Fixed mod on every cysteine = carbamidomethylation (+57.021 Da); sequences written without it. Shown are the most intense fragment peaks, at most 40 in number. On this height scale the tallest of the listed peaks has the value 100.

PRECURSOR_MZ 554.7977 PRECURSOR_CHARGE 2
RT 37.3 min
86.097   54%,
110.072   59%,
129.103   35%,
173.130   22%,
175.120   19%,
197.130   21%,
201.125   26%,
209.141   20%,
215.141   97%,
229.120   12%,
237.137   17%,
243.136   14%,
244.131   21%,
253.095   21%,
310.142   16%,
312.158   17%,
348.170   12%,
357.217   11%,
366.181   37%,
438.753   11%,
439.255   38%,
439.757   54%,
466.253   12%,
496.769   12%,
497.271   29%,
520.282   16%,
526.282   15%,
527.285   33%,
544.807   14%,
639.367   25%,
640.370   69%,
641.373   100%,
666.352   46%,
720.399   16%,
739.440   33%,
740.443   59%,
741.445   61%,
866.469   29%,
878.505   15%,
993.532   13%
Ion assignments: none made
Peptide matches: no reliable match

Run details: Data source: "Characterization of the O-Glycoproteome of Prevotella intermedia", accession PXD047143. Derived from Prevotella intermedia ATCC 25611 = DSM 20706. Sample details: strain: ATCC 25611. The protease here was trypsin. Measured on Orbitrap Fusion Lumos.